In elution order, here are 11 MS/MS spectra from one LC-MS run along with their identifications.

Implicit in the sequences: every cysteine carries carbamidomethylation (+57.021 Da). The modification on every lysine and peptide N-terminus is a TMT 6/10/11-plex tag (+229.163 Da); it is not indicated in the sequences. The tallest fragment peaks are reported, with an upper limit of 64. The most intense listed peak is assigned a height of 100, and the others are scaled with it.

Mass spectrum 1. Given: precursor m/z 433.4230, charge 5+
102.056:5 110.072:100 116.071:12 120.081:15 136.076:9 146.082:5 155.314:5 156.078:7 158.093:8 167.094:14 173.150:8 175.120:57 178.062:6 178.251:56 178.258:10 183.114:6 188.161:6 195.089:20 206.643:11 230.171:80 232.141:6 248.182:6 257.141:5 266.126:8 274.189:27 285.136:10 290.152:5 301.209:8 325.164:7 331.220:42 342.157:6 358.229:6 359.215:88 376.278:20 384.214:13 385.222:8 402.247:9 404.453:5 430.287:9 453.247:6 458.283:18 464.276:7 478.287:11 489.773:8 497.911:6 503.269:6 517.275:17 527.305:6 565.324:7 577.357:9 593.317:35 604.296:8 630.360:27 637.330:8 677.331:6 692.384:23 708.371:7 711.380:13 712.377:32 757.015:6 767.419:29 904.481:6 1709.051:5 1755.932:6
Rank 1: EVSAGHFAACHHLDRVQ (confidence 0.99)
Matched intensity: 48%
Stretches of unproven order: S3-H6, F7-C10, R15-Q17
Explained peaks: y3 +RVQ 402.247; y4 +D 517.275; y5 +L 630.360; y6 +H 767.419; y6^2+ 384.214; y7 +H 904.481; y11^2+ 677.331; b1 +E 359.215; b2 +V 458.283; y3-NH3 385.222; b3-H2O 527.305; a1 331.220; a2 430.287; internal AGH 266.126; internal FAA 290.152; internal GHF 342.157; immonium E 102.056; immonium H 110.072; immonium F 120.081; whole tag 230.171

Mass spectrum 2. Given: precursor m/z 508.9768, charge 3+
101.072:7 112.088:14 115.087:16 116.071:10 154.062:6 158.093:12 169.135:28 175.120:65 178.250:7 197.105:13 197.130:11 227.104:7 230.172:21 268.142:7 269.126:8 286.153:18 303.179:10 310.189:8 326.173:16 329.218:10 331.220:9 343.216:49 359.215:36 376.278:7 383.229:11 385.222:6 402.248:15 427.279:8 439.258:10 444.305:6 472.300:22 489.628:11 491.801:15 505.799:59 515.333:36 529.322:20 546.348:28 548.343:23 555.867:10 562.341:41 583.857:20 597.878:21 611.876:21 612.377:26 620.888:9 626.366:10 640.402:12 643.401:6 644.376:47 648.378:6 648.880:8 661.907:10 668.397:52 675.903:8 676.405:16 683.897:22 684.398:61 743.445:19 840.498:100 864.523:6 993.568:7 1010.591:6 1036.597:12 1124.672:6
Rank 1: EIGRPVELVQR (confidence 0.99)
Matched intensity: 70%
Stretches of unproven order: none
Explained peaks: y1 +R 175.120; y2 +Q 303.179; y3 +V 402.248; y4 +L 515.333; y5 +E 644.376; y6 +V 743.445; y7 +P 840.498; y10^2+ +IGR 583.857; b1 +E 359.215; b2 +I 472.300; b3 +G 529.322; b4^2+ +R 343.216; b7 +PVE 1010.591; b7^2+ 505.799; b8^2+ +L 562.341; b9^2+ +V 611.876; b10^2+ +Q 675.903; y1-NH3 158.093; y2-NH3 286.153; y3-NH3 385.222; y5-H2O 626.366; y9-NH3 1036.597; b4-NH3 668.397; b5-NH3^2+ 383.229; b6-NH3 864.523; b7-NH3 993.568; a1 331.220; a2 444.305; internal PV-CO 169.135; internal PV 197.130; internal PVE 326.173; internal PVEL 439.258; immonium Q 101.072; immonium R-NH3 112.088; whole tag 230.172; b9^2+ M+1 612.377

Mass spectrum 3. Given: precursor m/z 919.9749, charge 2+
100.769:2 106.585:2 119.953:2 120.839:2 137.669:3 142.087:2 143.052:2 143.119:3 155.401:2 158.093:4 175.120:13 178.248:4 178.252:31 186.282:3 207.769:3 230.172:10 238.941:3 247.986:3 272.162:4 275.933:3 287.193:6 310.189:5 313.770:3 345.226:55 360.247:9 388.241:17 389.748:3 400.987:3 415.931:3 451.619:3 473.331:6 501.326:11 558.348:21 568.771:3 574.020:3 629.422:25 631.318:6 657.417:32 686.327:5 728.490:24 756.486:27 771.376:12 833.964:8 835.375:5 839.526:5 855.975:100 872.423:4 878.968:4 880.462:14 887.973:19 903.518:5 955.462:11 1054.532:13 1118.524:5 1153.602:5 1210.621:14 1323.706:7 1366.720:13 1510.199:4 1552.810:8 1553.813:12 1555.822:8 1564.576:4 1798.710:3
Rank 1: GTLGVVM(ox)TGM(ox)GNDGLR (confidence 0.99)
Matched intensity: 49%
Stretches of unproven order: G9-M10, G11-D13, G14-L15
Explained peaks: y1 +R 175.120; y3 +GL 345.226; y6 +GND 631.318; y8 +GM(ox) 835.375; b1 +G 287.193; b2 +T 388.241; b3 +L 501.326; b4 +G 558.348; b5 +V 657.417; b6 +V 756.486; b7 +M(ox) 903.518; y1-NH3 158.093; y8-CH4SO 771.376; y9-CH4SO 872.423; b7-CH4SO 839.526; a2 360.247; a3 473.331; a5 629.422; a6 728.490; prec-CH4SO^2+ 887.973; internal TLG 272.162; whole tag 230.172

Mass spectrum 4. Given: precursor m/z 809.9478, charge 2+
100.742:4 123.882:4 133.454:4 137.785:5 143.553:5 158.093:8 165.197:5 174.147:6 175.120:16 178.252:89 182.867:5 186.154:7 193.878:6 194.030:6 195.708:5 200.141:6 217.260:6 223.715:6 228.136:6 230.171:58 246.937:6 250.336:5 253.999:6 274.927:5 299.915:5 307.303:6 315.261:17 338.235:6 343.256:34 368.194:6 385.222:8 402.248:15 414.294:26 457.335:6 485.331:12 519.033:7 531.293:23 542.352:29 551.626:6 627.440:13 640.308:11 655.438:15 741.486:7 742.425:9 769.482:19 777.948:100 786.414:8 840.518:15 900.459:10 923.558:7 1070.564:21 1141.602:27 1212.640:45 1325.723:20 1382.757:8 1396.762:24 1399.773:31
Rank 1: LAAGINAM(ox)TENLR (confidence 0.99)
Matched intensity: 62%
Stretches of unproven order: M8-T9, N11-L12
Explained peaks: y1 +R 175.120; y3 +NL 402.248; y4 +E 531.293; b1 +L 343.256; b2 +A 414.294; b3 +A 485.331; b4 +G 542.352; b5 +I 655.438; b6 +N 769.482; b7 +A 840.518; y1-NH3 158.093; y3-NH3 385.222; y7-CH4SO 786.414; y8-CH4SO 900.459; y10-CH4SO 1070.564; y11-CH4SO 1141.602; y12-CH4SO 1212.640; b8-CH4SO 923.558; a1 315.261; a3 457.335; a5 627.440; a6 741.486; prec-CH4SO^2+ 777.948; whole tag 230.171

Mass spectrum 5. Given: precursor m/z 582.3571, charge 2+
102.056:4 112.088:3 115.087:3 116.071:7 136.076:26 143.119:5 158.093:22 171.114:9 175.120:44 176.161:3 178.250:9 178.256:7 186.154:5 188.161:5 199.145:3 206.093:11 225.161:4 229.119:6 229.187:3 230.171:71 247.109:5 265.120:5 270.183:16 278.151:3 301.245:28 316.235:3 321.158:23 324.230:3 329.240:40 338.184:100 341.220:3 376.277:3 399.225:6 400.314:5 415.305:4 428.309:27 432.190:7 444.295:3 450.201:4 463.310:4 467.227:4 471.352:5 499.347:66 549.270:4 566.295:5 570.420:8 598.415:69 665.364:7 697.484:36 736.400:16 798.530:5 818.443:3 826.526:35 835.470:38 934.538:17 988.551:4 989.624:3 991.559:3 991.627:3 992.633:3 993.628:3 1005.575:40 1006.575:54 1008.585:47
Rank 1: VVAVVEYR (confidence 0.99)
Matched intensity: 73%
Stretches of unproven order: none
Explained peaks: y1 +R 175.120; y2 +Y 338.184; y3 +E 467.227; y4 +V 566.295; y5 +V 665.364; y6 +A 736.400; y7 +V 835.470; b1 +V 329.240; b2 +V 428.309; b3 +A 499.347; b4 +V 598.415; b5 +V 697.484; b6 +E 826.526; y1-NH3 158.093; y2-NH3 321.158; y3-NH3 450.201; y4-NH3 549.270; y7-NH3 818.443; a1 301.245; a2 400.314; a3 471.352; a4 570.420; a6 798.530; internal VA-CO 143.119; internal VA 171.114; internal VV 199.145; internal VE 229.119; internal VAV 270.183; internal AVVE 399.225; immonium E 102.056; immonium R-NH3 112.088; immonium Y 136.076; whole tag 230.171

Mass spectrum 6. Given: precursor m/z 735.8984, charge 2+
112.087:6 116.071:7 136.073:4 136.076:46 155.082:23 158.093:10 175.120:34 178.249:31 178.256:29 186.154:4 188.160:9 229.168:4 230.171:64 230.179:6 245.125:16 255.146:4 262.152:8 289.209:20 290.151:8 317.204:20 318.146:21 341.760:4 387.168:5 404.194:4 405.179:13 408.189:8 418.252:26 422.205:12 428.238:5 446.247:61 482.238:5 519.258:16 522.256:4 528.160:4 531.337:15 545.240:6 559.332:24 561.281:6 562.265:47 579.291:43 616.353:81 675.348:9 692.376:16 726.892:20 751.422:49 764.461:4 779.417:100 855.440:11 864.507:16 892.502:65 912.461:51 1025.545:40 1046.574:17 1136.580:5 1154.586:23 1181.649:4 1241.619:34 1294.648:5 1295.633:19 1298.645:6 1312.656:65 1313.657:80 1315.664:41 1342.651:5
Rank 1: SEIGYLPGYSR (confidence 0.99)
Matched intensity: 71%
Stretches of unproven order: none
Explained peaks: y1 +R 175.120; y2 +S 262.152; y4 +GY 482.238; y5 +P 579.291; y5^2+ 290.151; y6 +L 692.376; y7 +Y 855.440; y8 +G 912.461; y9 +I 1025.545; y10 +E 1154.586; b1 +S 317.204; b2 +E 446.247; b3 +I 559.332; b4 +G 616.353; b5 +Y 779.417; b6 +L 892.502; b8 +PG 1046.574; y1-NH3 158.093; y2-NH3 245.125; y3-NH3 408.189; y5-H2O 561.281; y5-NH3 562.265; y6-NH3 675.348; y10-H2O 1136.580; b2-H2O 428.238; a1 289.209; a2 418.252; a3 531.337; a5 751.422; a6 864.507; prec-H2O^2+ 726.892; internal PG 155.082; internal PGY 318.146; internal PGYS 405.179; immonium R-NH3 112.087; immonium Y 136.076; whole tag 230.171

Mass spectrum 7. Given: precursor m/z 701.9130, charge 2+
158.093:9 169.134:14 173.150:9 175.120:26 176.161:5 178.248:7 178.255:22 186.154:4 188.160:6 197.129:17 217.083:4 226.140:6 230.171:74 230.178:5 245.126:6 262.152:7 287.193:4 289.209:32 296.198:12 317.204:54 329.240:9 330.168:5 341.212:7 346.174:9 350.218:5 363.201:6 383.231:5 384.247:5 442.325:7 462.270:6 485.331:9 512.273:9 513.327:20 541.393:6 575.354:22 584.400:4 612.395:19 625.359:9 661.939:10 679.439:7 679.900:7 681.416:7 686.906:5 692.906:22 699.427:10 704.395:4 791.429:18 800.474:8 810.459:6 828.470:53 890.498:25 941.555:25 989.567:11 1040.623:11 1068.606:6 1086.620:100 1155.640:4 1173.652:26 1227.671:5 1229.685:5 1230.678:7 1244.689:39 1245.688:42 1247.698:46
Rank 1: SPVVSELVTSR (confidence 0.99)
Matched intensity: 69%
Stretches of unproven order: none
Explained peaks: y1 +R 175.120; y2 +S 262.152; y3 +T 363.201; y4 +V 462.270; y5 +L 575.354; y6 +E 704.395; y7 +S 791.429; y8 +V 890.498; y9 +V 989.567; y10 +P 1086.620; b1 +S 317.204; b3 +PV 513.327; b4 +V 612.395; b5 +S 699.427; b6 +E 828.470; b7 +L 941.555; b8 +V 1040.623; y1-NH3 158.093; y2-NH3 245.126; y3-NH3 346.174; y10-H2O 1068.606; b5-H2O 681.416; b6-H2O 810.459; a1 289.209; a3 485.331; a4 584.400; a6 800.474; prec-H2O^2+ 692.906; internal PV-CO 169.134; internal PV 197.129; internal SE 217.083; internal PVV 296.198; internal SEL 330.168; internal PVVS 383.231; internal PVVSE 512.273; internal PVVSEL 625.359; whole tag 230.171

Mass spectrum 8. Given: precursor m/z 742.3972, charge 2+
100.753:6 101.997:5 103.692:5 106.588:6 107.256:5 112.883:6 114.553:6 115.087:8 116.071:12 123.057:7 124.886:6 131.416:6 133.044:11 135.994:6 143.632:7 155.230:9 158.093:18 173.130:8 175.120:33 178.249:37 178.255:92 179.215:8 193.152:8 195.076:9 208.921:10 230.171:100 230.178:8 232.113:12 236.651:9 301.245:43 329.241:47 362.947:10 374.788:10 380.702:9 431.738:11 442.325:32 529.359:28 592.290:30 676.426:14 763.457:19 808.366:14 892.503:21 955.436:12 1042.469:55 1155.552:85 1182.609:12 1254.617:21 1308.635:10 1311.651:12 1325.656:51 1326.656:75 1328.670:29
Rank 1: VLSFSETGCVR (confidence 0.99)
Matched intensity: 51%
Stretches of unproven order: T7-V10
Explained peaks: y1 +R 175.120; y5 592.290; y7 +SE 808.366; y8 +F 955.436; y9 +S 1042.469; y10 +L 1155.552; b1 +V 329.241; b2 +L 442.325; b3 +S 529.359; b4 +F 676.426; b5 +S 763.457; b6 +E 892.503; y1-NH3 158.093; a1 301.245; immonium C(cam) 133.044; whole tag 230.171

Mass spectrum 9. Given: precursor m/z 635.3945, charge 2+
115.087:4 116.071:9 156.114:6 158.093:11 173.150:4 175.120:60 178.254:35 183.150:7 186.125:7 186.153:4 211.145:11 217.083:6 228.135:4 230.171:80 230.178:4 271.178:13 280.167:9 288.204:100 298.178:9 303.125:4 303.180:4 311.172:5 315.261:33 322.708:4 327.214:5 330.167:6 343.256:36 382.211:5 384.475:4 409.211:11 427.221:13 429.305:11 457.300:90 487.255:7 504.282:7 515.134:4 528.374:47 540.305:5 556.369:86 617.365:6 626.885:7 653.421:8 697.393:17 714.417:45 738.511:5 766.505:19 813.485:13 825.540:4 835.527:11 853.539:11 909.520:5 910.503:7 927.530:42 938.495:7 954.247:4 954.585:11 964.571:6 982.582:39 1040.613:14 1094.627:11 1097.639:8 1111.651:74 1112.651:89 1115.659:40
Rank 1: LNVPLSEIR (confidence 0.99)
Matched intensity: 71%
Stretches of unproven order: none
Explained peaks: y1 +R 175.120; y2 +I 288.204; y4 +SE 504.282; y5 +L 617.365; y6 +P 714.417; y7 +V 813.485; y8 +N 927.530; b1 +L 343.256; b2 +N 457.300; b3 +V 556.369; b4 +P 653.421; b5 +L 766.505; b6 +S 853.539; b7 +E 982.582; y1-NH3 158.093; y2-NH3 271.178; y4-NH3 487.255; y6-NH3 697.393; y8-H2O 909.520; y8-NH3 910.503; b6-H2O 835.527; b7-H2O 964.571; a1 315.261; a2 429.305; a3 528.374; a5 738.511; a6 825.540; a7 954.585; prec-NH3^2+ 626.885; internal PL-CO 183.150; internal PL 211.145; internal SE 217.083; internal PLS-H2O 280.167; internal PLS 298.178; internal NVP 311.172; internal LSE 330.167; internal PLSE 427.221; internal PLSEI 540.305; whole tag 230.171

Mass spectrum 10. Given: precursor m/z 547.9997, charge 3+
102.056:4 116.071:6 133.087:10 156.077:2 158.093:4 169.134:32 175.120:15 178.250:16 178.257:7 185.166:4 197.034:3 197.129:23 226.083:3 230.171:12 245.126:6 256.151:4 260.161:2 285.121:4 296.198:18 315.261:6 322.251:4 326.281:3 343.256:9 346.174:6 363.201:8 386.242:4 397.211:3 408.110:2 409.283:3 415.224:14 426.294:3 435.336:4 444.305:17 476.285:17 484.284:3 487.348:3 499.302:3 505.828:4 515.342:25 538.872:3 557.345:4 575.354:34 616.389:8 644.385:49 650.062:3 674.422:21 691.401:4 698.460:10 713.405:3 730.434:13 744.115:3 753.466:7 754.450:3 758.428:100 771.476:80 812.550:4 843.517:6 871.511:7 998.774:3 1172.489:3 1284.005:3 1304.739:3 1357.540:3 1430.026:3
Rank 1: ITAENIPVVITSR (confidence 0.99)
Matched intensity: 79%
Stretches of unproven order: T11-S12
Explained peaks: y1 +R 175.120; y3 +TS 363.201; y4 +I 476.285; y5 +V 575.354; y6 +V 674.422; y7 +P 771.476; y7^2+ 386.242; b1 +I 343.256; b2 +T 444.305; b3 +A 515.342; b4 +E 644.385; b5 +N 758.428; b6 +I 871.511; y1-NH3 158.093; y2-NH3 245.126; y3-NH3 346.174; y5-H2O 557.345; y7-H2O 753.466; y7-NH3 754.450; b2-H2O 426.294; a1 315.261; a3 487.348; a4 616.389; a5 730.434; a6 843.517; internal PV-CO 169.134; internal PV 197.129; internal PVV 296.198; internal IPVV 409.283; immonium E 102.056; whole tag 230.171

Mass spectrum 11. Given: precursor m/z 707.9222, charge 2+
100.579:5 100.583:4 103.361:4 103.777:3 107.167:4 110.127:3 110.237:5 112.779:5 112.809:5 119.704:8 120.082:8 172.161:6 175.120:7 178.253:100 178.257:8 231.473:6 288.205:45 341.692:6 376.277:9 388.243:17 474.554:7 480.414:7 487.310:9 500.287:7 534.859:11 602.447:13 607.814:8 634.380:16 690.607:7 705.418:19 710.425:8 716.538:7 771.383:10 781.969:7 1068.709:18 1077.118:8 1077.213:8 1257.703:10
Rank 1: SAVFAPLPDLR (confidence 0.99)
Matched intensity: 31%
Stretches of unproven order: S1-A2, P6-L7, P8-D9
Explained peaks: y1 +R 175.120; y2 +L 288.205; y4 +PD 500.287; y6 +PL 710.425; b2 +SA 388.243; b3 +V 487.310; b4 +F 634.380; b5 +A 705.418; immonium F 120.082

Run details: The sample material stems from Desulfitobacterium hafniense DCB-2. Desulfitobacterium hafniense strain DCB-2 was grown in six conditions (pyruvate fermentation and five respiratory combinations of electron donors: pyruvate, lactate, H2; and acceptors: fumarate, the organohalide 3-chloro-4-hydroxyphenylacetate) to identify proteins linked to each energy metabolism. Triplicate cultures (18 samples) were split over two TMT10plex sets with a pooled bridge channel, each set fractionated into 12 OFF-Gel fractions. Experimental condition: strain: DCB-2; material: cells; extract: OFF-Gel peptide fraction; fraction: 08. Enzymatic digestion was performed using trypsin. The measurements used Orbitrap Fusion Lumos as the mass spectrometer and HCD for fragmentation.